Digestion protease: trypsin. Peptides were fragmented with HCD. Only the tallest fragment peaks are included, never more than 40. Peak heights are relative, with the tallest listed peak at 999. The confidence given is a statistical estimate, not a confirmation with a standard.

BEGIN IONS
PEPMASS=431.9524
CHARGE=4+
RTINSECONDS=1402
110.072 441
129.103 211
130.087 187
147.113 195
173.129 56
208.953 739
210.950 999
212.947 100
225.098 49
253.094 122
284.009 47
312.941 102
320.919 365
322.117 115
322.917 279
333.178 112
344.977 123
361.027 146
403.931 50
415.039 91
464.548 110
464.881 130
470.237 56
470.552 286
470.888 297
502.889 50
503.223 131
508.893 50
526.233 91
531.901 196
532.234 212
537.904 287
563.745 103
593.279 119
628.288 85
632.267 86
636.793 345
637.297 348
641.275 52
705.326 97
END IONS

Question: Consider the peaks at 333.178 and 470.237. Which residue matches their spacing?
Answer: The two peaks differ by 137.059; this matches histidine (H), residue mass 137.059.

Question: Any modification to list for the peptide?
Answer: No modification to report.

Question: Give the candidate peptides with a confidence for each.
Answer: LSDHSVREDSEHGEK (confident, 99%)

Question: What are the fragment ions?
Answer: y1 147.113, y3 333.178, y4 470.237, y10²⁺ 593.279, y11²⁺ 636.793, y12²⁺ 705.326, y12³⁺ 470.552, y13³⁺ 508.893, y14³⁺ 537.904, b11²⁺ 628.288, b12³⁺ 464.881, y1-H2O 129.103, y1-NH3 130.087, a2 173.129, imm(H) 110.072, y12³⁺ iso1 470.888, y11²⁺ iso1 637.297